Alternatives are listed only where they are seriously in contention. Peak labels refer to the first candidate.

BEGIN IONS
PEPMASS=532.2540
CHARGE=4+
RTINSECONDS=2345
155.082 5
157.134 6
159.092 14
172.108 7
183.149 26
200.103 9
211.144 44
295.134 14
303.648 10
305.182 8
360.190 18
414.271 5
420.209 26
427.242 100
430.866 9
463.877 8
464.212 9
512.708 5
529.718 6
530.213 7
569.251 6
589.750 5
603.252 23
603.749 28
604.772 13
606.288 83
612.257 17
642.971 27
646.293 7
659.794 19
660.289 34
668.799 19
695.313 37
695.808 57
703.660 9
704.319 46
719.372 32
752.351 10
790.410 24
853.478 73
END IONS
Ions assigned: 159.092 (Imm-W), 172.108 (a2), 200.103 (b2), 295.134 (y5-NH3(2+)), 303.648 (y5(2+)), 305.182 (y3), 360.190 (y6(2+)), 420.209 (y4), 529.718 (b10-H2O(2+)), 530.213 (b10-NH3(2+)), 603.252 (b11-H2O(2+)), 603.749 (b11-NH3(2+)), 606.288 (y5), 612.257 (b11(2+)), 642.971 (y17(3+)), 659.794 (b12-H2O(2+)), 660.289 (b12-NH3(2+)), 668.799 (b12(2+)), 695.313 (b13-H2O(2+)), 695.808 (b13-NH3(2+)), 704.319 (b13(2+)), 719.372 (y6), 752.351 (b14-NH3(2+)), 790.410 (y7)
Best hit: QAPSSDSHHEFLALWDSAK
Confidence: strong
Modified residues: none
Theoretical neutral mass: 2124.9865 Da
Error: +0.2 ppm
Matched intensity: 64%
Backbone bonds with an ion: 7 of 18
Measured neutral mass: 2124.987 Da
Order not fixed by the main ion series: Q1-A2, P3-F11, S17-K19

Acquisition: Sample conditions: run type: standard. Fragmented by HCD. No biological sample was used; the peptides were synthesised.